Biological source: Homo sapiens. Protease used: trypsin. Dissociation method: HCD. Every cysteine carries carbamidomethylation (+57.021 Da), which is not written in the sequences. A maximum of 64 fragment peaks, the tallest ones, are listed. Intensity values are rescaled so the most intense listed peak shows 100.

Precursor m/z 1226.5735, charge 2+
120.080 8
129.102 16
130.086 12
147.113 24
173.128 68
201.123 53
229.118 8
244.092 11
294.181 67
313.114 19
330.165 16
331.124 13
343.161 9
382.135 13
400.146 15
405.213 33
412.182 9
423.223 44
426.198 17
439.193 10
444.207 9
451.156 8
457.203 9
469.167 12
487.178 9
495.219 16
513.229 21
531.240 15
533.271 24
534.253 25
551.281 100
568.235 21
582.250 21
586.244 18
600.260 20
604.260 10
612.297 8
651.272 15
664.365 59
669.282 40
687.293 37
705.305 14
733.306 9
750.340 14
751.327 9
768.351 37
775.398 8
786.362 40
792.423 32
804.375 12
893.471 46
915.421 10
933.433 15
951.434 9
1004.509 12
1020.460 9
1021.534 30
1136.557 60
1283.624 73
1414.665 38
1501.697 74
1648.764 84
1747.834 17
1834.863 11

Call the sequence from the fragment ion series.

The neutral mass of the precursor (m/z 1226.5735, 2+) is 2451.132 Da.

y ions in order from the C-terminus, measured from water plus a proton (19.018):
y1 147.113: +128.095 = K
y2 294.181: +147.068 = F
y3 423.223: +129.042 = E
y4 551.281: +128.058 = Q
y5 664.365: +113.084 = L/I
y6 792.423: +128.058 = Q
y7 893.471: +101.048 = T
y8 1021.534: +128.063 = Q
y9 1136.557: +115.023 = D
y10 1283.624: +147.067 = F
y11 1414.665: +131.041 = M
y12 1501.697: +87.032 = S
y13 1648.764: +147.067 = F
y14 1747.834: +99.070 = V
y15 1834.863: +87.029 = S
From the last y ion to the whole peptide (MH+): 617.28 = a gap, not read here

b ions read from the N-terminal end; the starting point is a proton (1.007):
b2 201.123: +200.116 = perhaps L/I + S, or T + V (order unknown)
b3 330.165: +129.042 = E
b? 444.207: +114.042 = a mass that would fit N, or G + G
b? 531.240: +87.033 = S
b? 705.305: +174.065 = a mass that would fit S + S
b? 804.375: +99.070 = V
b? 951.434: +147.059 = F

The complement of y 1834.863 lies 87.04 from b 531.240: S

Reading, N- to C-terminus: [200.116 Da]E[114.042 Da]SSSVFSMFDQTQLQEFK (unresolved stretches are given as masses). Mass does not tell L from I, so L stands for either.

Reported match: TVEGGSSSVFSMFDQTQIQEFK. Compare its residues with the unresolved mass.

200.116 = TV (calculated 200.116)
114.042 = GG (calculated 114.043)
Peptide mass: 2451.126 Da (calculated).

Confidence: almost certain, 99%
Marked peaks: 147.113 y1 | 294.181 y2 | 423.223 y3 | 551.281 y4 | 664.365 y5 | 792.423 y6 | 893.471 y7 | 1021.534 y8 | 1136.557 y9 | 1283.624 y10 | 1414.665 y11 | 1501.697 y12 | 1648.764 y13 | 1747.834 y14 | 1834.863 y15 | 201.123 b2 | 330.165 b3 | 444.207 b5 | 531.240 b6 | 705.305 b8 | 804.375 b9 | 951.434 b10 | 129.102 y1-H2O | 130.086 y1-NH3 | 405.213 y3-H2O | 533.271 y4-H2O | 534.253 y4-NH3 | 775.398 y6-NH3 | 1004.509 y8-NH3 | 426.198 b5-H2O | 513.229 b6-H2O | 600.260 b7-H2O | 687.293 b8-H2O | 786.362 b9-H2O | 933.433 b10-H2O | 1020.460 b11-H2O | 173.128 a2 | 229.118 VE internal | 244.092 DQ internal | 331.124 EGGS internal | 343.161 VEGG internal | 120.080 F immonium